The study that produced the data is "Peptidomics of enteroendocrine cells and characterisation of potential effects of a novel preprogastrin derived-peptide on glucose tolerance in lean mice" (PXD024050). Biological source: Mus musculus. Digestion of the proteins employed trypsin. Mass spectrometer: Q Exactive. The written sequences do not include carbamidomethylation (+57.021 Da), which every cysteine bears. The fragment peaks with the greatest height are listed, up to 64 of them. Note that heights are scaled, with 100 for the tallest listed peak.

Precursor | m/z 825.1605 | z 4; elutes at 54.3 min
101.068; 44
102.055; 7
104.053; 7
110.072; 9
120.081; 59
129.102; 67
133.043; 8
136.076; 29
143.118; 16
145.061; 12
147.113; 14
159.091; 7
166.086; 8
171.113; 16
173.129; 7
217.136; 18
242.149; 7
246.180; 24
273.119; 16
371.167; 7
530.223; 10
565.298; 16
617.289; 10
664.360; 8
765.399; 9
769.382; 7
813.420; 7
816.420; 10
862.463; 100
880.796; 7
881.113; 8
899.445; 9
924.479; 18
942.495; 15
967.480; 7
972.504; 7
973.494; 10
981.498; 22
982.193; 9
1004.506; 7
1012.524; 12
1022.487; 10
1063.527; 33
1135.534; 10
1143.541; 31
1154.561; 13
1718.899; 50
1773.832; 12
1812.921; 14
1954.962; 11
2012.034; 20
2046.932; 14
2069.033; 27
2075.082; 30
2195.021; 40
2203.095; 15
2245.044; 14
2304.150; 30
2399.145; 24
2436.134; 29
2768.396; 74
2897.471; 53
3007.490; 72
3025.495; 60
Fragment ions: y1+ at 147.113, y2+ at 246.180, y5+ at 565.298, y6+ at 664.360, y7+ at 765.399, y8+ at 862.463, y16+ at 1812.921, y17++ at 942.495, y19+ at 2012.034, y20+ at 2069.033, y21++ at 1063.527, y22++ at 1143.541, y23+ at 2399.145, y25+++ at 880.796, y27+ at 2768.396, y28+ at 2897.471, y29+ at 3025.495, b2+ at 145.061, b3+ at 273.119, b5+ at 530.223, b9+ at 899.445, b10+ at 1012.524, b22+ at 2195.021, b23++ at 1154.561, b24+ at 2436.134, y1-H2O+ at 129.102, y9-H2O+ at 972.504, y9-NH3+ at 973.494, y29-H2O+ at 3007.490, int(IQ) at 242.149, int(PTVFGD) at 617.289, E immonium at 102.055, F immonium at 120.081, C(cam) immonium at 133.043, Y immonium at 136.076
Possible sequences:
1) SGQQEGAKLLCGGGAAADRGYFIQPTVFGDVK - firm, 99%
Formula: C144H225N41O46S; Calculated monoisotopic mass: 3296.6248 Da; Error: -3.6 ppm; Bonds covered: 20 of 31; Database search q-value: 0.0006; From protein: Aldehyde dehydrogenase, mitochondrial (Aldh2, P47738); Residues: 378-409